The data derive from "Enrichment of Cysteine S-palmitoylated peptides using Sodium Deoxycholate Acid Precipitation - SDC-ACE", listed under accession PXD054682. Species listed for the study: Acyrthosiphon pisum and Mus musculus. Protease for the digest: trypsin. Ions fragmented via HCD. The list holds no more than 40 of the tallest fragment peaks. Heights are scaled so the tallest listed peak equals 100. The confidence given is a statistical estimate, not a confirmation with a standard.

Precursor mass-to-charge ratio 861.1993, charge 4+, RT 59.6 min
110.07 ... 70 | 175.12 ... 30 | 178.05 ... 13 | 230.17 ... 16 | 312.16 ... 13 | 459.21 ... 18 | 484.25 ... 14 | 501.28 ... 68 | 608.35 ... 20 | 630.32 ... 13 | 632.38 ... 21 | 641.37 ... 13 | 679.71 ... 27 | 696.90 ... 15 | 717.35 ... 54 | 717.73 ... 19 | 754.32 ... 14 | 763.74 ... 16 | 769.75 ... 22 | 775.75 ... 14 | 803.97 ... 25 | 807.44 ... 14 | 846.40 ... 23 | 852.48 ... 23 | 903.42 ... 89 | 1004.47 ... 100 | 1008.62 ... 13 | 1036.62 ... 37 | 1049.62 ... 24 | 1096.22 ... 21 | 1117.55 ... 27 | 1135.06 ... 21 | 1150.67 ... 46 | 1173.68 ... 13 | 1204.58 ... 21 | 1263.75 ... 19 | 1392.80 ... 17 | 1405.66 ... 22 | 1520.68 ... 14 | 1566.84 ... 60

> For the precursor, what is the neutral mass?
3440.768 Da, obtained as 4 × (m/z − 1.00728).

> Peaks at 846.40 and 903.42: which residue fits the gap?
The residue matching the gap of 57.02 is glycine (G), residue mass 57.02.

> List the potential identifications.
VPADLRIISAHGC(cam)K(tmtpro)VDNSSLTGESEPQTR
Match confidence: 99%
Could also be: none

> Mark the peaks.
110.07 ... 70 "imm(H)" | 175.12 ... 30 "y(1)" | 178.05 ... 13 "?" | 230.17 ... 16 "?" | 312.16 ... 13 "?" | 459.21 ... 18 "?" | 484.25 ... 14 "y(4)-NH3" | 501.28 ... 68 "y(4)" | 608.35 ... 20 "b(14)+++" | 630.32 ... 13 "y(5)" | 632.38 ... 21 "?" | 641.37 ... 13 "b(15)+++" | 679.71 ... 27 "b(16)+++" | 696.90 ... 15 "?" | 717.35 ... 54 "y(6)" | 717.73 ... 19 "b(17)+++" | 754.32 ... 14 "?" | 763.74 ... 16 "?" | 769.75 ... 22 "?" | 775.75 ... 14 "b(19)+++" | 803.97 ... 25 "?" | 807.44 ... 14 "int C(cam)K(tmtpro)VD" | 846.40 ... 23 "y(7)" | 852.48 ... 23 "?" | 903.42 ... 89 "y(8)" | 1004.47 ... 100 "y(9)" | 1008.62 ... 13 "a(10)" | 1036.62 ... 37 "b(10)" | 1049.62 ... 24 "?" | 1096.22 ... 21 "?" | 1117.55 ... 27 "y(10)" | 1135.06 ... 21 "y(18)++" | 1150.67 ... 46 "?" | 1173.68 ... 13 "b(11)" | 1204.58 ... 21 "y(11)" | 1263.75 ... 19 "?" | 1392.80 ... 17 "?" | 1405.66 ... 22 "y(13)" | 1520.68 ... 14 "y(14)" | 1566.84 ... 60 "?"